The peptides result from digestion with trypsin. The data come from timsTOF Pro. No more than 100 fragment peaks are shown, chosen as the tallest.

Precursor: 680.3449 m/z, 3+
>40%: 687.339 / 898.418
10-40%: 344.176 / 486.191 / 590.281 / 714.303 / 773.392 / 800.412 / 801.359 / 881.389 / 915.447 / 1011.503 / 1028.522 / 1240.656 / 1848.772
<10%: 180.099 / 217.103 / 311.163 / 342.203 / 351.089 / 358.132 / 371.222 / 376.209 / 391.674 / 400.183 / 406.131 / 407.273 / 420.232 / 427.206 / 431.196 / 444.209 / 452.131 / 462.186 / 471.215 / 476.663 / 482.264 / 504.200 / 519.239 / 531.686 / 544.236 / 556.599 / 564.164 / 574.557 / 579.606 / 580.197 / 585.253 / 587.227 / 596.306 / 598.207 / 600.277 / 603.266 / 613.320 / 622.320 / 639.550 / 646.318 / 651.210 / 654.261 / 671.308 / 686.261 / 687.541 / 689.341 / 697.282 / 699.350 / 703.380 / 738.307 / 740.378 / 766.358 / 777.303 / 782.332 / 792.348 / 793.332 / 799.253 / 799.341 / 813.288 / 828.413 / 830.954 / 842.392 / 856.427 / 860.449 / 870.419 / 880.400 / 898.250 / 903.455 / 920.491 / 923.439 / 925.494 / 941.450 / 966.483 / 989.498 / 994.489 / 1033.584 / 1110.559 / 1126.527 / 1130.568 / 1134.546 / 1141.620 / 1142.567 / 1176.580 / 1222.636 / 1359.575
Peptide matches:
1. AIENDQQVLIDLPAQSER [90%]
Molecular formula: C86H143N25O32
Calculated mass: 2038.0331 Da
Precursor error: -9.9 ppm
Matched intensity: 47%
Backbone bonds with an ion: 9 of 17
Residues the ladder does not order: A1-Q6, Q15-R18
Ion assignments: y6++ 344.18 | internal NDQ 358.13 | internal DQQV 471.22 | internal NDQQ 486.19 | y4 519.24 | y5 590.28 | b6-NH3 654.26 | b6 671.31 | y6 687.34 | y13-NH3++ 740.38 | b7-NH3 782.33 | b7 799.34 | y7 800.41 | b8-H2O 880.40 | b8-NH3 881.39 | b8 898.42 | y8 915.45 | b9-NH3 994.49 | b9 1011.50 | y9 1028.52 | y10 1141.62